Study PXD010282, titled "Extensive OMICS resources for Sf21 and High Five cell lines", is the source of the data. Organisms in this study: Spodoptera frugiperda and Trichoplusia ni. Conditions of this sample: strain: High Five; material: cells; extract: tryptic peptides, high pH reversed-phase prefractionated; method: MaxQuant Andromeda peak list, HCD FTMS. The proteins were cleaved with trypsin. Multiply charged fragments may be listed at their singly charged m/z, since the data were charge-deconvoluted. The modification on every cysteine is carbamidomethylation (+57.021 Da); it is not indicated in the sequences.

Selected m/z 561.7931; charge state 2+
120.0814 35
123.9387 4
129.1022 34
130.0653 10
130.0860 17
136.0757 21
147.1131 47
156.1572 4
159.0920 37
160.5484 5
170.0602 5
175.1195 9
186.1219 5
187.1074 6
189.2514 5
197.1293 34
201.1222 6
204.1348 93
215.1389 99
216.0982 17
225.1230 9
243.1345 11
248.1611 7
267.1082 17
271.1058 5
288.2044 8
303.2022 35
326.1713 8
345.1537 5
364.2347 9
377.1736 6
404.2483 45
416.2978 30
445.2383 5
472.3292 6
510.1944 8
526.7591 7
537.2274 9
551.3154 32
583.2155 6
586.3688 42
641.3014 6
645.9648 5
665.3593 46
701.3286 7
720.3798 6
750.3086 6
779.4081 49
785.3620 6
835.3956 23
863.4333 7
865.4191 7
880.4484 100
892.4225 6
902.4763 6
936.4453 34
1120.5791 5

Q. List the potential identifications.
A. ELTNNFTVGK - firm

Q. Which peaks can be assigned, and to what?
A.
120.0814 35 immonium F
123.9387 4 none
129.1022 34 y1-18
130.0653 10 none
130.0860 17 y1-17
136.0757 21 none
147.1131 47 y1
156.1572 4 none
159.0920 37 none
160.5484 5 none
170.0602 5 none
175.1195 9 none
186.1219 5 y2-18
187.1074 6 y2-17
189.2514 5 none
197.1293 34 none
201.1222 6 internal-TV
204.1348 93 y2
215.1389 99 a2
216.0982 17 internal-TN
225.1230 9 b2-18
243.1345 11 b2
248.1611 7 none
267.1082 17 none
271.1058 5 none
288.2044 8 none
303.2022 35 y3
326.1713 8 b3-18
345.1537 5 none
364.2347 9 none
377.1736 6 none
404.2483 45 y4
416.2978 30 none
445.2383 5 none
472.3292 6 none
510.1944 8 none
526.7591 7 none
537.2274 9 none
551.3154 32 y5
583.2155 6 none
586.3688 42 none
641.3014 6 none
645.9648 5 none
665.3593 46 y6
701.3286 7 b6-18
720.3798 6 none
750.3086 6 none
779.4081 49 y7
785.3620 6 none
835.3956 23 none
863.4333 7 y8-17
865.4191 7 none
880.4484 100 y8
892.4225 6 none
902.4763 6 none
936.4453 34 none
1120.5791 5 none